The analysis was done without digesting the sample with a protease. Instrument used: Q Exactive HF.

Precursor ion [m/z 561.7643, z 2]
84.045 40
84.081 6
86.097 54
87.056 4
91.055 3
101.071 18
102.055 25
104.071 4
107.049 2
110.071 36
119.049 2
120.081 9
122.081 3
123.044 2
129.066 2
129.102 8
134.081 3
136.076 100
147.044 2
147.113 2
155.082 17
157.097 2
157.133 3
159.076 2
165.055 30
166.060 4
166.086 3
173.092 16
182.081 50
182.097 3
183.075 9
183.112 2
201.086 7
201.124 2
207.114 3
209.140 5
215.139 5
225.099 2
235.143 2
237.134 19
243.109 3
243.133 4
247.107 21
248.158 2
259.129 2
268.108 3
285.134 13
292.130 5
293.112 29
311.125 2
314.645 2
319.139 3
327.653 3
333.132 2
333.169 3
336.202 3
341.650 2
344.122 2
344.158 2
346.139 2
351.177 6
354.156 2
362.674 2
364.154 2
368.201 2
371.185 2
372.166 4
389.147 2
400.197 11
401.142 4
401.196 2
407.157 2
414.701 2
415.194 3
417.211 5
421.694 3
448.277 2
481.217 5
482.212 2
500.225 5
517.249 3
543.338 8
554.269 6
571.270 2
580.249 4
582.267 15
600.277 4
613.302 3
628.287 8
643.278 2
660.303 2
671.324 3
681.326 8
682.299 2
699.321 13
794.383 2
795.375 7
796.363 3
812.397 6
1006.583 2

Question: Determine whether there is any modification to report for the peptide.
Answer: No, there is none to report.

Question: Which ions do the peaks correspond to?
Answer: imm E-18 = 84.045 | imm L/I = 86.097 | imm Q = 101.071 | imm E = 102.055 | imm H = 110.071 | imm F = 120.081 | imm Y = 136.076 | y1 = 182.081 | int. LE-28 = 215.139 | int. HS = 225.099 | int. LE = 243.133 | b2 = 285.134 | y2-18 = 293.112 | y2 = 311.125 | b5^2 = 314.645 | b6-17^2 = 341.650 | int. SQQ = 344.158 | b3-18 = 354.156 | b3 = 372.166 | int. SQQA = 415.194 | int. HSQQ = 481.217 | b4-18 = 482.212 | b4 = 500.225 | b5 = 628.287 | a6 = 671.324 | b6-17 = 682.299 | b6 = 699.321 | b7-17 = 795.375 | b7 = 812.397

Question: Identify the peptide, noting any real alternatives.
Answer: FHSQQALEY
P(correct): 0.99

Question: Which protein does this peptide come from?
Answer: Succinate--CoA ligase [ADP/GDP-forming] subunit alpha, mitochondrial (SUCLG1, P53597), residues 70 to 78.